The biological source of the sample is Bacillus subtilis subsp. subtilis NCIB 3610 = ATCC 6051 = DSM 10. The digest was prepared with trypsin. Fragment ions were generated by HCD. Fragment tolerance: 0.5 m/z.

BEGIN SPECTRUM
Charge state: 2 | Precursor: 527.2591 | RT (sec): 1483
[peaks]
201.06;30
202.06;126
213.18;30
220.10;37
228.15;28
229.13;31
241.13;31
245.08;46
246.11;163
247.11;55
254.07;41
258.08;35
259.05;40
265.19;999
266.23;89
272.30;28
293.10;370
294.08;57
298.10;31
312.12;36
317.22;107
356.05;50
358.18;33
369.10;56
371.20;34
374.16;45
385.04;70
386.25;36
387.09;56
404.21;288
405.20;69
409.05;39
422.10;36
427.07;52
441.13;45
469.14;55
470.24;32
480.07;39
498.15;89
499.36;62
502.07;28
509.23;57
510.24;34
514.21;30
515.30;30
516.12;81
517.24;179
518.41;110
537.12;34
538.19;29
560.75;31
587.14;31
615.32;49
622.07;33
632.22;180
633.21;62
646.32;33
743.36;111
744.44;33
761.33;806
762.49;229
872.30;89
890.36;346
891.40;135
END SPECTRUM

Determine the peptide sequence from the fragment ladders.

Taking the precursor at m/z 527.2591 with its charge of 2+, we get a neutral mass of 1052.504 Da.

The y ions, taken from the C-terminus, build up from water plus a proton (19.018):
y2 246.11: +227.09 = a gap, perhaps A + R, or K/Q + V, or L/I + N
y3 317.22: +71.11 = A
y4 404.21: +86.99 = S
y5 517.24: +113.03 = L/I
y7 761.33: +244.09 = a gap, perhaps D + E, or F + P, or L/I + M, or M(+15.99) + P
y8 890.36: +129.03 = E
Subtracting the last y ion from MH+: 163.15 = Y

The b series goes from the N-terminus, and its starting value is a proton (1.007):
b2 293.10: +292.09 = a gap, perhaps E + Y
b3 422.10: +129.00 = E
b4 537.12: +115.02 = D

Together the steps give YEEDLSA{227.09}, with each open stretch written as its mass. I and L are not distinguished.

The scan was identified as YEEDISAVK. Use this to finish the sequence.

- VK: calculated 227.163, observed 227.09
The peptide's calculated mass is 1052.503 Da.

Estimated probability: 0.99
Identified fragments: y2-H2O 228.15 | y2-NH3 229.13 | y2 246.11 | a2 265.19 | b2 293.10 | y3 317.22 | y4 404.21 | y4 isotope 405.20 | b3 422.10 | y5 517.24 | b4 537.12 | y6-NH3 615.32 | y6 or b5-H2O 632.22 | y7-H2O 743.36 | y7-H2O isotope 744.44 | y7 761.33 | y7 isotope 762.49 | y8-H2O 872.30 | y8 890.36 | y8 isotope 891.40